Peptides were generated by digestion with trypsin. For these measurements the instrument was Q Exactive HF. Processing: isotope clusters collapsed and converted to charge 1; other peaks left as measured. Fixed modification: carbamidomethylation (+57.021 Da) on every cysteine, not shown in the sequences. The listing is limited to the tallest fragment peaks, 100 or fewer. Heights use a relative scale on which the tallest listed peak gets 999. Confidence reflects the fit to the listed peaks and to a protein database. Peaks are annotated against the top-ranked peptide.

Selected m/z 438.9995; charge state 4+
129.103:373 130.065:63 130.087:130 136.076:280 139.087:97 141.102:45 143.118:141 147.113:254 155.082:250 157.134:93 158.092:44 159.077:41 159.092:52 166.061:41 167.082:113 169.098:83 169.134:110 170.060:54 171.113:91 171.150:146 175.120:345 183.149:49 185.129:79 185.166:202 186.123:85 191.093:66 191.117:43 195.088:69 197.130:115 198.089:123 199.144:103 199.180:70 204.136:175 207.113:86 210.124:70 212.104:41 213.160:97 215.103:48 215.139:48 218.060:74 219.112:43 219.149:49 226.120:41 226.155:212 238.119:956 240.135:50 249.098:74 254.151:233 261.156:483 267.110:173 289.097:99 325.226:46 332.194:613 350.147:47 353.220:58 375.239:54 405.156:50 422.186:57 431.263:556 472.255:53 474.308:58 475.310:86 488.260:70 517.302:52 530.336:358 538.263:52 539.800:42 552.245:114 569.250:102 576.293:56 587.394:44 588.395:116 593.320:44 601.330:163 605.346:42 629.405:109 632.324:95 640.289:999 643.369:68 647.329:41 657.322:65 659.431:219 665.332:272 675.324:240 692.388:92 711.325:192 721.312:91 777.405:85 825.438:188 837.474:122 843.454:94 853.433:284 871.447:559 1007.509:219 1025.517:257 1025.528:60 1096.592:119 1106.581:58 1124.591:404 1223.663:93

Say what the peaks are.
y1 +K at 147.113, y2 +G at 204.136, y3 +G at 261.156, y4 +A at 332.194, y5 +V at 431.263, y6 +V at 530.336, y7 +V at 629.405, b2 +EH at 267.110, b5 +TVA at 538.263, b6 +H at 675.324, b8 +PV at 871.447, b10 +PG at 1025.517, b11 +V at 1124.591, b12 +V at 1223.663, y1-H2O at 129.103, y1-NH3 at 130.087, y2-H2O at 186.123, b2-H2O at 249.098, b3-H2O at 350.147, b8-H2O at 853.433, b10-H2O at 1007.509, b11-H2O at 1106.581, a6 at 647.329, a8 at 843.454, a11 at 1096.592, VPG internal at 254.151, VPGV internal at 353.220

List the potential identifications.
EHTVAHPVPGVVVVAGGK (confident, 99%)

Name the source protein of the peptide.
Glycerol-3-phosphate dehydrogenase (glpD1, A0ABY3Z5Z3), residues 361 to 378.

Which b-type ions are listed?
b2, b5, b6, b8, b10, b11 and b12.

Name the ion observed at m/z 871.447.
The identity of the m/z 871.447 peak is b8: the first 8 residues (EHTVAHPV), charge 1+.